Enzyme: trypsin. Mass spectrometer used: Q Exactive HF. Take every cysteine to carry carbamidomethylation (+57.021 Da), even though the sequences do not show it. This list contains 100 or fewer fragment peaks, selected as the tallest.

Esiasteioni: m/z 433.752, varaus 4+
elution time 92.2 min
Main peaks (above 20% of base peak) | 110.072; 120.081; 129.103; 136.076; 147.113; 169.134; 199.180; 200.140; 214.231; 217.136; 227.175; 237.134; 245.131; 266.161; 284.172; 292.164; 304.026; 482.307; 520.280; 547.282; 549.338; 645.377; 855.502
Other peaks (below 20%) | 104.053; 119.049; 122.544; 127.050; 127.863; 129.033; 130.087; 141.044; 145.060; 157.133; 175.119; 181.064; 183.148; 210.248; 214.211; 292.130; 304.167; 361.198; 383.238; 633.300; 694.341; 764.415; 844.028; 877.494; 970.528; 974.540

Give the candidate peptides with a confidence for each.
ILMLYKDPIYVVHK
Confidence: 0.99
Runners-up: n/a

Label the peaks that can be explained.
104.053 immonium M; 110.072 immonium H; 129.103 y(1)-H2O; 130.087 y(1)-NH3; 136.076 immonium Y; 147.113 y(1); 199.180 a(2); 227.175 b(2); 266.161 y(2)-H2O; 284.172 y(2); 383.238 y(3); 482.307 y(4); 520.280 LYKD internal; 645.377 y(5); 855.502 y(7); 877.494 b(7); 970.528 y(8); 974.540 b(8)

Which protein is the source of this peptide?
DUF6815 domain-containing protein (HCBAA847_0066, A0AAI8MKN8), residues 250 to 263; the same sequence is also encoded elsewhere (other genes: 1).

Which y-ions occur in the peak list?
y1, y2, y3, y4, y5, y7 and y8.